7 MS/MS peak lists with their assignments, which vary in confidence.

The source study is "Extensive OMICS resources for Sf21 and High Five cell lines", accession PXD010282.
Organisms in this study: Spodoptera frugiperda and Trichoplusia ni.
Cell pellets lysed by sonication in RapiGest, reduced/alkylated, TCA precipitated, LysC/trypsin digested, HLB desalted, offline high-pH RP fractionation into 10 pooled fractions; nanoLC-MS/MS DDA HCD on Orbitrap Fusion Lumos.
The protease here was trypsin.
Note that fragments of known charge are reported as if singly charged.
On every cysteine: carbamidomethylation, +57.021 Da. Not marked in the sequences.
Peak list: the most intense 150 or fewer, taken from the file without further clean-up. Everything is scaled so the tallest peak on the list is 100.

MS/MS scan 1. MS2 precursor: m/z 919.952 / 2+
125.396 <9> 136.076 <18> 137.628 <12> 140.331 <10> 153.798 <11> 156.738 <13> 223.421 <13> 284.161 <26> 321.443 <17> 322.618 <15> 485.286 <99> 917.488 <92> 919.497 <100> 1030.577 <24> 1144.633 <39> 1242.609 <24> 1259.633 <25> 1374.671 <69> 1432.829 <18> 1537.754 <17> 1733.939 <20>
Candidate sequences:
1) STLYDN(deam)NLSMTLPVNR 80%
2) STLYDNN(deam)LSMTLPVNR 10%
The fragments leave the site open.
Explained peaks (top candidate): {"136.08": "immonium Y", "284.16": "b(3)-H2O", "485.29": "y(4)", "917.49": "y(8)", "1030.58": "y(9)", "1144.63": "y(10)", "1242.61": "y(11)-NH3", "1259.63": "y(11)", "1374.67": "y(12)", "1537.75": "y(13)"}

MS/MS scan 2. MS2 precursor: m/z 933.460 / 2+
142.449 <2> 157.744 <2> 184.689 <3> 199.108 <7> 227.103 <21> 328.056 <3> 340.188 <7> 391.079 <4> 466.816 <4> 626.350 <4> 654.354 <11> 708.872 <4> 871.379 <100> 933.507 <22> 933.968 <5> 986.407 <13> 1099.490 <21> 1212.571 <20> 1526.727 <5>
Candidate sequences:
1) PELSNLLLDPYFCER 90%
Share of listed intensity explained: 81% | Peptide ends: one end was not made by the enzyme
Explained peaks: {"199.11": "a(2)", "227.10": "b(2)", "340.19": "b(3)", "626.35": "a(6)", "654.35": "b(6)", "871.38": "y(6)", "986.41": "y(7)", "1099.49": "y(8)", "1212.57": "y(9)", "1526.73": "y(12)"}

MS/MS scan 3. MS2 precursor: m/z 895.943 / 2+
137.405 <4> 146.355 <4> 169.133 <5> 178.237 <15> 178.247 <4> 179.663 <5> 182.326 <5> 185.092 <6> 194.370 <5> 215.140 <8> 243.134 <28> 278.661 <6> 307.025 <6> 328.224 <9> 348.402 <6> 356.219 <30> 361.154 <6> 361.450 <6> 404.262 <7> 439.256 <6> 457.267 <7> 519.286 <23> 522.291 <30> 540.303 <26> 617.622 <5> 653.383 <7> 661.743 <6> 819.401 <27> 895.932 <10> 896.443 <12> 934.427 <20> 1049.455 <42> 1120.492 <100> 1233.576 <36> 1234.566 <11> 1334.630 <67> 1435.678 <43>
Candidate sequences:
1) (fo)-TLLTTLADDNADDRTK 85%
Share of listed intensity explained: 76%
Explained peaks: {"215.14": "a(2)", "243.13": "b(2)", "328.22": "a(3)", "356.22": "b(3)", "404.26": "y(3)", "439.26": "b(4)-H2O", "457.27": "b(4)", "519.29": "y(4)", "540.30": "b(5)-H2O", "653.38": "b(6)-H2O", "819.40": "y(7)", "934.43": "y(8)", "1049.46": "y(9)", "1120.49": "y(10)", "1233.58": "y(11)", "1334.63": "y(12)", "1435.68": "y(13)"}

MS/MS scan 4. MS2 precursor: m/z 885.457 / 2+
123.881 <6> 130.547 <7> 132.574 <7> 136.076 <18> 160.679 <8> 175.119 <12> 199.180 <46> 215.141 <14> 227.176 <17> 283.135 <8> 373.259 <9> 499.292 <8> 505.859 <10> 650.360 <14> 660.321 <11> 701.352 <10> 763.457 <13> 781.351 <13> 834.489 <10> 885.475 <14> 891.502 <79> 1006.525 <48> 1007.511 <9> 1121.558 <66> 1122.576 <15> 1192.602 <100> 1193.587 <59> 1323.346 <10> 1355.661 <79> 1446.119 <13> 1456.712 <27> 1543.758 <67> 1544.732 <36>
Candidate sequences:
1) ILSTYADN(deam)GAINYVVR 99%
Share of listed intensity explained: 70%
Explained peaks: {"136.08": "immonium Y", "175.12": "y(1)", "199.18": "a(2)", "227.18": "b(2)", "373.26": "y(3)", "650.36": "y(5)", "763.46": "y(6)", "834.49": "y(7)", "891.50": "y(8)", "1006.53": "y(9)", "1121.56": "y(10)", "1192.60": "y(11)", "1355.66": "y(12)", "1456.71": "y(13)", "1543.76": "y(14)"}

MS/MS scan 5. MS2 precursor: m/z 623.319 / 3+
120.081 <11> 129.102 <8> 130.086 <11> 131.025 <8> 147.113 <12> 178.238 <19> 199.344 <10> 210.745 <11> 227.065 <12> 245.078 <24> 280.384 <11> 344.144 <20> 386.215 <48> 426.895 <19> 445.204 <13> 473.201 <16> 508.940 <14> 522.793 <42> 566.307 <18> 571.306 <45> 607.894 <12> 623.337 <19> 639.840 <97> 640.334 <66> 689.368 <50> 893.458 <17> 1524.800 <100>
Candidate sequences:
1) EDVFVHQTAIARN(deam)NPR 80%
Explained peaks: {"120.08": "immonium F", "227.07": "b(2)-H2O", "245.08": "b(2)", "344.14": "b(3)", "386.22": "y(3)", "473.20": "b(4)-H2O", "508.94": "y(13)^3+", "571.31": "y(10)^2+", "639.84": "y(11)^2+", "689.37": "y(12)^2+", "1524.80": "y(13)"}

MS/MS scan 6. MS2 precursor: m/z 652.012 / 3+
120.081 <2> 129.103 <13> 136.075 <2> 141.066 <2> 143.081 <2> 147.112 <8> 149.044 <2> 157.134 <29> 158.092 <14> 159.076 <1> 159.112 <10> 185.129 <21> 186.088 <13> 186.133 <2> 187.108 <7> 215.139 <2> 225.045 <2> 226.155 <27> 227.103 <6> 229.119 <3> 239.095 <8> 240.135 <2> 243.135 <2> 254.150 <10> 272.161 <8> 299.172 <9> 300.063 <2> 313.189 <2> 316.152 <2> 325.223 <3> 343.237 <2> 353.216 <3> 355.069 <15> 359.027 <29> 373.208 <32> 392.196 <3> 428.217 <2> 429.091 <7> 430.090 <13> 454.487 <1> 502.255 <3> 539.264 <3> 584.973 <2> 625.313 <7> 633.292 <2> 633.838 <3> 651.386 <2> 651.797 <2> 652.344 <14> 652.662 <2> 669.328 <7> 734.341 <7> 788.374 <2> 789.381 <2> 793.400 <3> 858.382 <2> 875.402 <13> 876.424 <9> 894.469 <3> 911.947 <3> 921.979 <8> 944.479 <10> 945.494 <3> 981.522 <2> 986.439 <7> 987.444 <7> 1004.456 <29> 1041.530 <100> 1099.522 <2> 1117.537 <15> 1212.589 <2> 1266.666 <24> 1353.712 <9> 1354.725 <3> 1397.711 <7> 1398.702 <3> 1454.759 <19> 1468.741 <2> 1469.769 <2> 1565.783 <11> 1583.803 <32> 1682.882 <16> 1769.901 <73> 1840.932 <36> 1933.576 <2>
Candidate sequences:
1) LASVETSPKPPLTMEPEK 99%
Share of listed intensity explained: 64% | Peptide ends: one end was not made by the enzyme
Explained peaks: {"129.10": "y(1)-H2O", "141.07": "int AS-H2O", "147.11": "y(1)", "157.13": "a(2)", "159.08": "int AS", "185.13": "b(2)", "186.13": "b(2) iso1", "187.11": "y(3)^2+", "215.14": "int LT", "226.16": "int PK", "227.10": "int EP", "229.12": "int VE", "254.15": "b(3)-H2O", "272.16": "b(3)", "313.19": "int SPK", "316.15": "int SVE", "353.22": "b(4)-H2O", "373.21": "y(3)", "502.26": "y(4)", "633.29": "y(5)", "633.84": "y(11)^2+", "669.33": "int PPLTME", "734.34": "y(6)", "944.48": "y(8)", "1041.53": "y(9)", "1266.67": "y(11)", "1353.71": "y(12)", "1354.73": "y(12) iso1", "1454.76": "y(13)", "1565.78": "y(14)-H2O", "1583.80": "y(14)", "1682.88": "y(15)", "1769.90": "y(16)", "1840.93": "y(17)"}

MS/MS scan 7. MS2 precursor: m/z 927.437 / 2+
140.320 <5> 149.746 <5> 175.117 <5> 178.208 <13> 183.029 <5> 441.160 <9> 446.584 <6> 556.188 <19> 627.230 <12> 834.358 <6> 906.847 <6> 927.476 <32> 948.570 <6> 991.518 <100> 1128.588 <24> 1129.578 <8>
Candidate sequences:
1) EN(-nh3)DVDAVHPGYGLLSER 35%
Explained peaks: {"175.12": "y(1)", "441.16": "b(4)", "556.19": "b(5)", "627.23": "b(6)", "991.52": "y(9)", "1128.59": "y(10)"}